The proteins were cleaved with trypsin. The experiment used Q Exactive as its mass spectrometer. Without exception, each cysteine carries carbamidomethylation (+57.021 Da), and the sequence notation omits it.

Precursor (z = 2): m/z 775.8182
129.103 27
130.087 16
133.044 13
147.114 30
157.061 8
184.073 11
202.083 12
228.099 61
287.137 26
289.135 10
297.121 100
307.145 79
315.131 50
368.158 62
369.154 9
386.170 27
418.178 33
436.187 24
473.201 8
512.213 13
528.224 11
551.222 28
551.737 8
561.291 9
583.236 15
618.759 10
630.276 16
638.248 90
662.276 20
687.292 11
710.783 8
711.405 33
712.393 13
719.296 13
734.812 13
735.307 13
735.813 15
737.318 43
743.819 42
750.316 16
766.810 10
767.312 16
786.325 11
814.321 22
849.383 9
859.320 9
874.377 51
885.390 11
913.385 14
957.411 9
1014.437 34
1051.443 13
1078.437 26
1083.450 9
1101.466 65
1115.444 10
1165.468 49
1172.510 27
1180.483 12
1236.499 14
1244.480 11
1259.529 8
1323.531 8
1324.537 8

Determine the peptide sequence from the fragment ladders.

The precursor m/z of 775.8182 at charge 2+ translates to a neutral mass of 1549.622 Da.

y ions read from the C-terminal end; the starting point is water plus a proton (19.018):
y1 147.114: +128.096 = K
y2 307.145: +160.031 = C(+57.02)
y3 436.187: +129.042 = E
y4 551.222: +115.035 = D
y5 638.248: +87.026 = S
y6 737.318: +99.070 = V
y7 874.377: +137.059 = H
y9 1078.437: +204.060 = a gap that could be G + M(+15.99)
y10 1165.468: +87.031 = S
y11 1236.499: +71.031 = A
y12 1323.531: +87.032 = S
What is left from the last y ion to MH+: 227.10 = an unread stretch

We read the b series from the N-terminus, starting from a proton (1.007):
b ion 228.099: +227.092 = an unread stretch
b ion 315.131: +87.032 = S
b ion 386.170: +71.039 = A
b ion 473.201: +87.031 = S
b ion 814.321: +341.120 = an unread stretch
b ion 913.385: +99.064 = V
b ion 1115.444: +202.059 = a gap that could be A + M, or D + S
b ion 1244.480: +129.036 = E
Beyond the last b ion, up to the whole peptide (MH+, less water): 288.14 = a gap that could be C(+57.02) + K

What the steps support is [227.092 Da]SAS[204.060 Da]HVSDECK; they leave the rest open.

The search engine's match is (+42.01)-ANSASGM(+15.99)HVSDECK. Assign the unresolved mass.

227.092 Da is (+42.01)-AN, whose residues add up to 227.091.
204.060 Da is GM(+15.99), whose residues add up to 204.057.
Its calculated mass is 1549.614 Da, and the precursor gives 1549.622.

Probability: 0.99
What each peak is: y1-H2O 129.103; y1-NH3 130.087; Imm-C(cam) 133.044; y1 147.114; internal NS-H2O 184.073; internal NS 202.083; b2 228.099; a3 287.137; y2-H2O 289.135; b3-H2O 297.121; y2 307.145; b3 315.131; b4-H2O 368.158; b4 386.170; y3-H2O 418.178; y3 436.187; b5 473.201; b6-H2O 512.213; y4 551.222; y10++ 583.236; y11++ 618.759; y12-CH4SO++ 630.276; y5 638.248; y12++ 662.276; y13-CH4SO++ 687.292; y13-NH3++ 710.783; y13++ 719.296; y6 737.318; parent-CH4SO++ 743.819; b8-CH4SO 750.316; parent-H2O++ 766.810; parent-NH3++ 767.312; a8 786.325; b8 814.321; y7 874.377; a9 885.390; b9 913.385; y8-CH4SO 957.411; y9-CH4SO 1014.437; b11-CH4SO 1051.443; y9 1078.437; y10-CH4SO 1101.466; b11 1115.444; y10 1165.468; y11-CH4SO 1172.510; y11 1236.499; b12 1244.480; y12 1323.531; y12 iso1 1324.537